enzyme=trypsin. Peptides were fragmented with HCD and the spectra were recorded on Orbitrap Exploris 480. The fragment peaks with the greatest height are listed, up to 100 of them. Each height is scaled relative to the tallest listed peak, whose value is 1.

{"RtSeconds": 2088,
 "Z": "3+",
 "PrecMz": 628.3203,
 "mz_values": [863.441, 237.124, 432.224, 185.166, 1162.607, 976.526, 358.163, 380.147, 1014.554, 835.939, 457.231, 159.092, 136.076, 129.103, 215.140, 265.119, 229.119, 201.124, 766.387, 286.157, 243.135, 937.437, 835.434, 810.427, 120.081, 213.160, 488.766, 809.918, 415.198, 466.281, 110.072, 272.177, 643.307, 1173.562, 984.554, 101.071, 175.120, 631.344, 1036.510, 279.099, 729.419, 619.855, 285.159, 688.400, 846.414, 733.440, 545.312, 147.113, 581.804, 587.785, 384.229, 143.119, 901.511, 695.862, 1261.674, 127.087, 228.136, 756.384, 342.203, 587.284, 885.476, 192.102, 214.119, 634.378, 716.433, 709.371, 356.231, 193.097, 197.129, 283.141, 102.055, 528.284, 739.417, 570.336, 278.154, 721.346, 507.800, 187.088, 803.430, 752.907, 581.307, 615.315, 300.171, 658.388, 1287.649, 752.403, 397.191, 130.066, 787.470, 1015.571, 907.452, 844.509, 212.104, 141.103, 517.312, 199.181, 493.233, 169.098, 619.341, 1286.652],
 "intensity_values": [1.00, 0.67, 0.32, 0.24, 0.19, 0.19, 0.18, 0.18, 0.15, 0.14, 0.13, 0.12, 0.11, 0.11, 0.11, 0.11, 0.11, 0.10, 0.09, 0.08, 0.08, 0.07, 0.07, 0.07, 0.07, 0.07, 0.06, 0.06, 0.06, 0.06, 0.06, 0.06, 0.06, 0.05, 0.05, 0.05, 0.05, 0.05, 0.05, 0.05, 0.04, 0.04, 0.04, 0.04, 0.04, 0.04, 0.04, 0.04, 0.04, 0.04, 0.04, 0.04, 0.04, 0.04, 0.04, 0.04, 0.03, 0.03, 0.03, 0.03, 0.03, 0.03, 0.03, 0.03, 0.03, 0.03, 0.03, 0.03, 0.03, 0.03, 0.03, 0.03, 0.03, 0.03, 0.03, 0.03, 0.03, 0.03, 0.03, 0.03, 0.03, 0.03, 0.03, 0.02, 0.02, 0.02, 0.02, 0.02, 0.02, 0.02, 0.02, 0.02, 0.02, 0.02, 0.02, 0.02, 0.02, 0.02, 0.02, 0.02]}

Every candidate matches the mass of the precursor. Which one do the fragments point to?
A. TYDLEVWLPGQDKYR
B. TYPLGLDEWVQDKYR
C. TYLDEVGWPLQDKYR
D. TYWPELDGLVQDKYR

Candidate A. Matched b and y ions stand at 20 for A, 6 for B, 13 for C and 6 for D.

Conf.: very high, 99%
Annotation:
101.07 → Q immonium
102.06 → E immonium
136.08 → Y immonium
159.09 → W immonium
175.12 → y1
201.12 → internal DL-CO
215.14 → internal LE-CO
229.12 → internal DL
237.12 → a2
243.14 → internal LE
265.12 → b2
272.18 → internal WL-CO
279.10 → internal YD
283.14 → internal PGQ
286.16 → internal VW
300.17 → internal WL
342.20 → internal LEV
358.16 → internal DLE
380.15 → b3
397.19 → internal EVW-H2O
415.20 → internal EVW
432.22 → y7^2
457.23 → internal DLEV
466.28 → y3
488.77 → y8^2
493.23 → b4
528.28 → internal LEVW
581.31 → y4
581.80 → y9^2
631.34 → y10^2
695.86 → y11^2
709.37 → y5
721.35 → b6
752.40 → y12^2
752.91 → y12^2 iso1
766.39 → y6
809.92 → y13^2
846.41 → y7-NH3
863.44 → y7
976.53 → y8
1162.61 → y9
1261.67 → y10